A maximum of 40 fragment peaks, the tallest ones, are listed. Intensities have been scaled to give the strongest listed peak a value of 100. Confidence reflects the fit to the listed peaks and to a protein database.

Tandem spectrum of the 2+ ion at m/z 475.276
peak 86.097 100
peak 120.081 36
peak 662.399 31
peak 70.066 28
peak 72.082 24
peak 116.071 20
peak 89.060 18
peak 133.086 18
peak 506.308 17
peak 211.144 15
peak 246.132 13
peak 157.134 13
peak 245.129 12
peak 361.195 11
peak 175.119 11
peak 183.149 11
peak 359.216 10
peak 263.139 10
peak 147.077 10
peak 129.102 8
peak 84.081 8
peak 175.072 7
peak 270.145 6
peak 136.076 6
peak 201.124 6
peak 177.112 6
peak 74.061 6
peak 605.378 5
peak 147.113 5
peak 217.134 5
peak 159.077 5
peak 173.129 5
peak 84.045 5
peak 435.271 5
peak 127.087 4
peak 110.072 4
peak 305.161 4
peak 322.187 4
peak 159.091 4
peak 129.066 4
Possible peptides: {"SSLGVALFR": "very high"}
Chemical formula: C43H72N12O12
Intensity explained: 52%
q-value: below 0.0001
Precursor neutral mass: 948.537 Da
Residues whose order the peaks leave open: none
Assignments: imm(V) (72.082) | imm(L/I) (86.097) | imm(F) (120.081) | a_2 (147.077) | internal SL-CO (173.129) | b_2 (175.072) | y_1 (175.119) | internal SL (201.124) | b_3-H2O (270.145) | y_2-NH3 (305.161) | y_2 (322.187) | y_3 (435.271) | y_4 (506.308) | y_5 (605.378) | y_6 (662.399)

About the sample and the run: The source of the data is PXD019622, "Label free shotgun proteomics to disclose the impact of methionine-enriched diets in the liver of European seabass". The specimen is from Dicentrarchus labrax. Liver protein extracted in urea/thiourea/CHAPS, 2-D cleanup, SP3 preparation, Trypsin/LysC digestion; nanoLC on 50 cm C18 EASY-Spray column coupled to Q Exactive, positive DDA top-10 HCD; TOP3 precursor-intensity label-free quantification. Conditions of this sample: material: liver; time: 85 days of feeding. Enzyme used for proteolysis: trypsin. Acquisition was done on Q Exactive.